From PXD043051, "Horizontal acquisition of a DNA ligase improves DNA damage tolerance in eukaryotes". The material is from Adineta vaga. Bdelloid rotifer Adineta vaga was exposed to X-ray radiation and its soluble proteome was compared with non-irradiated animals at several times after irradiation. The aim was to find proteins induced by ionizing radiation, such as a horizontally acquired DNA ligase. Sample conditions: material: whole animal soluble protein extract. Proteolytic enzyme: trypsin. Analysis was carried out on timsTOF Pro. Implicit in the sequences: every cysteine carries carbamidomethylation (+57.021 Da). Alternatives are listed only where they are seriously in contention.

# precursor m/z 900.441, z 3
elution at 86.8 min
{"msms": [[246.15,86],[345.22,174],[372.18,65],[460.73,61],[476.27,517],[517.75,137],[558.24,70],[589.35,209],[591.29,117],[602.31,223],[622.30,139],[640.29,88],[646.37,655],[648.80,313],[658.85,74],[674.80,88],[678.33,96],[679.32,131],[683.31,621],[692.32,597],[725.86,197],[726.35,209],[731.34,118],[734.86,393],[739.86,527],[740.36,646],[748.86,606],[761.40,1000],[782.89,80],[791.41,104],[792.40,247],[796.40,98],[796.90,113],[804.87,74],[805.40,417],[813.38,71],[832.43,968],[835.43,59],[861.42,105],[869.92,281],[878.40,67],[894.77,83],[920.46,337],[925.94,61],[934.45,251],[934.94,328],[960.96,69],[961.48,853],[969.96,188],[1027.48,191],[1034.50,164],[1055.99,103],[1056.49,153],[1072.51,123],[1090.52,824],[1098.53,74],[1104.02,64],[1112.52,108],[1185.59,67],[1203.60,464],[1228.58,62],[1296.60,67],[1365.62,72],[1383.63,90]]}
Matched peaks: 246.15 [y2 +AR]; 345.22 [y3 +V]; 476.27 [y4 +M]; 589.35 [y5 +I]; 646.37 [y6 +G]; 761.40 [y7 +D]; 832.43 [y8 +A]; 961.48 [y9 +E]; 1090.52 [y10 +E]; 1203.60 [y11 +L]; 602.31 [y11^2+]; 658.85 [y12^2+ +I]; 622.30 [b5]; 679.32 [b6 +G]; 792.40 [b7 +I]; 920.46 [b8 +Q]; 460.73 [b8^2+]; 1034.50 [b9 +N]; 517.75 [b9^2+]; 591.29 [b10^2+ +F]; 1296.60 [b11 +D]; 648.80 [b11^2+]; 1383.63 [b12 +S]; 692.32 [b12^2+]; 748.86 [b13^2+ +I]; 805.40 [b14^2+ +L]; 869.92 [b15^2+ +E]; 934.45 [b16^2+ +E]; 969.96 [b17^2+ +A]; 1027.48 [b18^2+ +D]; 1055.99 [b19^2+ +G]; 1112.52 [b20^2+ +I]; 1072.51 [y10-H2O]; 1185.59 [y11-H2O]; 640.29 [b11-NH3^2+]; 1365.62 [b12-H2O]; 683.31 [b12-H2O^2+]; 739.86 [b13-H2O^2+]; 740.36 [b13-NH3^2+]; 796.40 [b14-H2O^2+]; 796.90 [b14-NH3^2+]; 861.42 [b15-NH3^2+]; 925.94 [b16-NH3^2+]; 960.96 [b17-H2O^2+]; 1104.02 [b20-NH3^2+]; 894.77 [precursor-NH3^3+]; 372.18 [int LEE]; 934.94 [b16^2+ M+1]; 1056.49 [b19^2+ M+1]
Best match: IENHQGIQNFDSILEEADGIMVAR [near certain]
Monoisotopic mass: 2698.3021 Da
Intensity explained: 89%
Backbone bonds with an ion: 18 of 23
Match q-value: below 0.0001